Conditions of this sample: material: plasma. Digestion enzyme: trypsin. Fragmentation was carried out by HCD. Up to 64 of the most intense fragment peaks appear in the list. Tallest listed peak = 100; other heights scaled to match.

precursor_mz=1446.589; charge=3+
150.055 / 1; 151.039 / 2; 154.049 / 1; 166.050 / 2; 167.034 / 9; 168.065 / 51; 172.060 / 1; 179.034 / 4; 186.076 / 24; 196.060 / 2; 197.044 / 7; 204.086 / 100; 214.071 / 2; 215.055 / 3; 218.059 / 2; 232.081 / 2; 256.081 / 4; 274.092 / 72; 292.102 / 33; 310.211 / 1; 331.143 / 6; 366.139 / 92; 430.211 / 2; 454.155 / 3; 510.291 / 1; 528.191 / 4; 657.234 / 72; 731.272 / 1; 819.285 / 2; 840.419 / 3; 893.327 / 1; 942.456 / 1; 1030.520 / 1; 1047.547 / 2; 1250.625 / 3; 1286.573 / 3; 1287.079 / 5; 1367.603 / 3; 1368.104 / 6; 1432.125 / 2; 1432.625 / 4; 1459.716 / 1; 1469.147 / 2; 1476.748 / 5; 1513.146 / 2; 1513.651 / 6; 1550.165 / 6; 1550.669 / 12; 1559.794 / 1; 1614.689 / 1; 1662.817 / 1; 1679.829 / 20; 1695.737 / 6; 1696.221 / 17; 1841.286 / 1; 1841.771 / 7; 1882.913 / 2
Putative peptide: C(cam)GLVPVLAENYN(HexNAc5Hex6NeuAc3)K, 90%
PTMs: carbamidomethylation on C1 and an N-glycan of composition HexNAc5Hex6NeuAc3 on N12
Chemical formula: C174H281N25O99S
Share of listed intensity explained: 78%
Bond coverage: 3 of 12
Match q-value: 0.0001
Observed mass: 4336.745 Da
Order not fixed by the main ion series: C1-G2, P5-K13
Ion assignments:
1047.547 → y9
218.059 → b2
331.143 → b3
430.211 → b4
1030.520 → y9-NH3
168.065 → HexNAc-2H2O oxonium
186.076 → HexNAc-H2O oxonium
204.086 → HexNAc oxonium
274.092 → NeuAc-H2O oxonium
292.102 → NeuAc oxonium
366.139 → HexHexNAc oxonium
528.191 → Hex2HexNAc oxonium
657.234 → HexHexNAcNeuAc oxonium
840.419 → Y1^2
1476.748 → Y0
1679.829 → Y1
1882.913 → Y2
310.211 → int LVP
510.291 → int PVLAE